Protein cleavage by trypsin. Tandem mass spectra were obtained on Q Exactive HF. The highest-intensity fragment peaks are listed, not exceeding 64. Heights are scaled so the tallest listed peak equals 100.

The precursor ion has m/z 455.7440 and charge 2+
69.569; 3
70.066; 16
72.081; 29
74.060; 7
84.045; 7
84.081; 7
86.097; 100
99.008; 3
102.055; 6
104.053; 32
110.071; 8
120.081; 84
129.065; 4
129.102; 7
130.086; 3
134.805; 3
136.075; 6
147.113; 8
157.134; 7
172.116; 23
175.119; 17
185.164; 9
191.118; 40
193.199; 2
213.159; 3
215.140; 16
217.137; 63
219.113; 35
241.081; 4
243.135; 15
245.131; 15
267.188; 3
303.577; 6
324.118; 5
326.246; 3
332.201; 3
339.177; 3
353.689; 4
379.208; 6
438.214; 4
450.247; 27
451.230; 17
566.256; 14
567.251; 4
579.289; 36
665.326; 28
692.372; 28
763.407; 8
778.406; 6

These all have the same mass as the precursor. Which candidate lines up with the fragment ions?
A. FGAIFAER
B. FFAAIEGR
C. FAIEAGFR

Answer C: FAIEAGFR. Ion matches (b and y): 2 for A, 2 for B and 8 for C.

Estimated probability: 0.99
Ions assigned:
- 84.045: immonium E-H2O
- 86.097: immonium L/I
- 102.055: immonium E
- 120.081: immonium F
- 129.065: int AG
- 175.119: y1
- 191.118: a2
- 215.140: int IE-CO
- 219.113: b2
- 243.135: int IE
- 332.201: b3
- 379.208: y3
- 450.247: y4
- 579.289: y5
- 692.372: y6
- 763.407: y7